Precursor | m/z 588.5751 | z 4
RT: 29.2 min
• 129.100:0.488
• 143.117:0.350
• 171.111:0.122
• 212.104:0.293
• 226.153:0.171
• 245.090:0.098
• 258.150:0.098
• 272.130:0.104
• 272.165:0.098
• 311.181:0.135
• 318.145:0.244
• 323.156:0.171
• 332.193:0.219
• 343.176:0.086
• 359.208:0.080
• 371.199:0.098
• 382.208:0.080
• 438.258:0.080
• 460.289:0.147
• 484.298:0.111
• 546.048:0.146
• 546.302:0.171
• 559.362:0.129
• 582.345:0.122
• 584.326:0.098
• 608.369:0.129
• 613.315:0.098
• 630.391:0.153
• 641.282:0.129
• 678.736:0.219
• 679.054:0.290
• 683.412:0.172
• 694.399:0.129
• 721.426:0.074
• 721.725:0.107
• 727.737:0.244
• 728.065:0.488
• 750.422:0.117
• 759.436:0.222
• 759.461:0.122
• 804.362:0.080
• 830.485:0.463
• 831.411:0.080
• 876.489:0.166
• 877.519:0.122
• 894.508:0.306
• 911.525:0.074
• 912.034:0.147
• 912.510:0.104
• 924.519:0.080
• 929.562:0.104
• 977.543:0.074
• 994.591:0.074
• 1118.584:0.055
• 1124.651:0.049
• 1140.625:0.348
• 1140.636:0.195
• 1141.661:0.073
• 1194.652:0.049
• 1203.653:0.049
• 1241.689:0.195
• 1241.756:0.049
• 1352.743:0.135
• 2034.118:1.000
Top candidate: GLM[+15.9949]PNPKVGTVTPNVAEAVKNAK
Probability: 0.99
Next best: nothing close
Modified residues: oxidation on M3
Monoisotopic mass: 2350.2679 Da
Cleavages seen: 11 of 22
Source protein: Large ribosomal subunit protein uL1 (rplA, P0A7L2)
Annotated peaks:
• 129.100:0.488 = none
• 143.117:0.350 = a2
• 171.111:0.122 = b2
• 212.104:0.293 = none
• 226.153:0.171 = none
• 245.090:0.098 = none
• 258.150:0.098 = none
• 272.130:0.104 = none
• 272.165:0.098 = none
• 311.181:0.135 = none
• 318.145:0.244 = b3
• 323.156:0.171 = none
• 332.193:0.219 = y3
• 343.176:0.086 = none
• 359.208:0.080 = none
• 371.199:0.098 = none
• 382.208:0.080 = int PNVA
• 438.258:0.080 = none
• 460.289:0.147 = y4
• 484.298:0.111 = none
• 546.048:0.146 = y21++++
• 546.302:0.171 = y21++++ 13C
• 559.362:0.129 = y5
• 582.345:0.122 = none
• 584.326:0.098 = precursor-NH3++++
• 608.369:0.129 = none
• 613.315:0.098 = none
• 630.391:0.153 = y6
• 641.282:0.129 = none
• 678.736:0.219 = none
• 679.054:0.290 = none
• 683.412:0.172 = none
• 694.399:0.129 = none
• 721.426:0.074 = none
• 721.725:0.107 = none
• 727.737:0.244 = y21+++
• 728.065:0.488 = y21+++ 13C
• 750.422:0.117 = none
• 759.436:0.222 = y7
• 759.461:0.122 = none
• 804.362:0.080 = none
• 830.485:0.463 = y8
• 831.411:0.080 = none
• 876.489:0.166 = none
• 877.519:0.122 = none
• 894.508:0.306 = none
• 911.525:0.074 = y9-H2O
• 912.034:0.147 = y18++
• 912.510:0.104 = y9-NH3
• 924.519:0.080 = none
• 929.562:0.104 = none
• 977.543:0.074 = none
• 994.591:0.074 = none
• 1118.584:0.055 = none
• 1124.651:0.049 = none
• 1140.625:0.348 = none
• 1140.636:0.195 = y11
• 1141.661:0.073 = none
• 1194.652:0.049 = none
• 1203.653:0.049 = none
• 1241.689:0.195 = y12
• 1241.756:0.049 = none
• 1352.743:0.135 = none
• 2034.118:1.000 = y20

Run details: A mycobacterial DNA-binding protein with a long lysine-rich intrinsically disordered region was analysed for post-translational modifications by limited trypsin proteolysis. The native mycobacterial protein was compared with a recombinant version expressed in E. coli, which lacked the lysine methylation. The sample was digested using trypsin. Data acquired on TripleTOF 5600.